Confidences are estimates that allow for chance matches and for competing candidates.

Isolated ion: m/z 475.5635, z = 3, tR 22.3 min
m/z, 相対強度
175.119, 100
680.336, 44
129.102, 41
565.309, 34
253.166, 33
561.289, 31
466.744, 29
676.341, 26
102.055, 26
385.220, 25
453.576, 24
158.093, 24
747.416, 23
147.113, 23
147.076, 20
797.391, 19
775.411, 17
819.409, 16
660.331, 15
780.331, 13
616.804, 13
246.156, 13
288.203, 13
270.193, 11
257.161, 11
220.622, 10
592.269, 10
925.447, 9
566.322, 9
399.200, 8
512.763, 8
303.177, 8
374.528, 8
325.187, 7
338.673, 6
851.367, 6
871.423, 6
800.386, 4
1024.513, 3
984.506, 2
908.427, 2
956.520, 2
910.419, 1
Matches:
  SSEPVQHEENIR [high]
Mods: none; Error: -0.4 ppm; Matched intensity: 45%; Cleavages seen: 7 of 11; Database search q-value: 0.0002; From protein: Tight junction protein 2 (Tjp2, Q9Z0U1); Position in protein: 934-945; Residues the ladder does not order: S1-E3, E8-N10
Fragment assignments:
* 102.055 = E immonium
* 147.076 = a2
* 158.093 = y1-17
* 175.119 = y1
* 270.193 = y2-18
* 288.203 = y2
* 325.187 = int PVQ
* 374.528 = y9^3
* 385.220 = y3-17
* 399.200 = y6^2
* 512.763 = y8^2
* 561.289 = y9^2
* 616.804 = y10-18^2
* 660.331 = y5
* 797.391 = y6
* 908.427 = y7-17
* 925.447 = y7
* 1024.513 = y8
Another precursor seems to contribute: TRAEAEAAAIHGAR (3+), giving y2 246.156, y3 303.177, b8 800.386, b9 871.423, b10 984.506

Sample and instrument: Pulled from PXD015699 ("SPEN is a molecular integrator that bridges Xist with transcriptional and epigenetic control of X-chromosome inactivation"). The sample was taken from Mus musculus. Conditions of this sample: material: nuclear extract; extract: GFP-trap immunoprecipitate. Protein cleavage by trypsin. MS instrument: Q Exactive HF-X | fragmentation: HCD.